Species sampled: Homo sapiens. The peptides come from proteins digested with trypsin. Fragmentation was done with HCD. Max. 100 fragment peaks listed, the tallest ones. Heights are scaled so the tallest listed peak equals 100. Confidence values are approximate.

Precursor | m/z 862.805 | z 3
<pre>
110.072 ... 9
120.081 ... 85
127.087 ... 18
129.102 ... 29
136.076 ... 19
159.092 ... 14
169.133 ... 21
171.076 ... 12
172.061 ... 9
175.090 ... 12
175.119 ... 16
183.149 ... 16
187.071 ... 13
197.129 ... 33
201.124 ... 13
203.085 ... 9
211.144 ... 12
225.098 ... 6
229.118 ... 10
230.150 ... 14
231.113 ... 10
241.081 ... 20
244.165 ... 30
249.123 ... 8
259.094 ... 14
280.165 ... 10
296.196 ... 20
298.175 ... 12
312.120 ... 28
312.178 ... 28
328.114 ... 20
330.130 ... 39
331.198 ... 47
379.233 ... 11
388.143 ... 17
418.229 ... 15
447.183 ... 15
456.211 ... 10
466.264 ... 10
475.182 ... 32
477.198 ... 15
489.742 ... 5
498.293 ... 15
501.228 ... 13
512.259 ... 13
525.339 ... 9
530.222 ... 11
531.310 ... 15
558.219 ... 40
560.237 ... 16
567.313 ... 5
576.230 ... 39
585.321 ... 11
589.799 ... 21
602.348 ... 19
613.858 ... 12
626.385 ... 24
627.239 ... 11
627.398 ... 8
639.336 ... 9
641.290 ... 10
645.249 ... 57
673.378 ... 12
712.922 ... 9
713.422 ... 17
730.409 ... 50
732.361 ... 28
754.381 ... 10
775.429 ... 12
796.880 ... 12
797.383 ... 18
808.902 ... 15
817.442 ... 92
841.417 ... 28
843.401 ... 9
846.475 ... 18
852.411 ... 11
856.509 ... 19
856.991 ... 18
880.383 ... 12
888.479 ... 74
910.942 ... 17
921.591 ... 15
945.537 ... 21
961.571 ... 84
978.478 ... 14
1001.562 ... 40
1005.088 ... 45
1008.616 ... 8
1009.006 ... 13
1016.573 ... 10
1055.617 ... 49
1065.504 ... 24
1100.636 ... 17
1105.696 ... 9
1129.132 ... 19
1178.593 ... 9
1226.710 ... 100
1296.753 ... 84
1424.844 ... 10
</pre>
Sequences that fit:
#1 [+42.0106]-ESAFTSPISVTKPVVLASGAALSSPK (99%)
Monoisotopic mass: 2585.3952 Da; Backbone bonds with an ion: 19 of 25; Source protein: Vasculin-like protein 1 (GPBP1L1, Q9HC44); Protein positions: 269-294; Taxon: Homo sapiens; Observed mass: 2585.393 Da
Identified fragments: 244.165 [y2] | 331.198 [y3] | 418.229 [y4] | 531.310 [y5] | 602.348 [y6] | 730.409 [y8] | 817.442 [y9] | 888.479 [y10] | 1001.562 [y11] | 1100.636 [y12] | 1296.753 [y14] | 1424.844 [y15] | 712.922 [y15++] | 856.509 [y18++] | 961.571 [y20++] | 1005.088 [y21++] | 1055.617 [y22++] | 1129.132 [y23++] | 172.061 [b1] | 259.094 [b2] | 330.130 [b3] | 477.198 [b4] | 129.102 [y1-H2O] | 585.321 [y6-NH3] | 241.081 [b2-H2O] | 312.120 [b3-H2O] | 560.237 [b5-H2O] | 169.133 [internal-PV-CO] | 183.149 [internal-PI-CO] | 197.129 [internal-PV] | 201.124 [internal-IS] | 211.144 [internal-PI] | 230.150 [internal-TK] | 231.113 [internal-FT-H2O] | 249.123 [internal-FT] | 280.165 [internal-SPI-H2O] | 296.196 [internal-PVV] | 298.175 [internal-SPI] | 498.293 [internal-PISVT] | 626.385 [internal-PISVTK] | 120.081 [immonium F]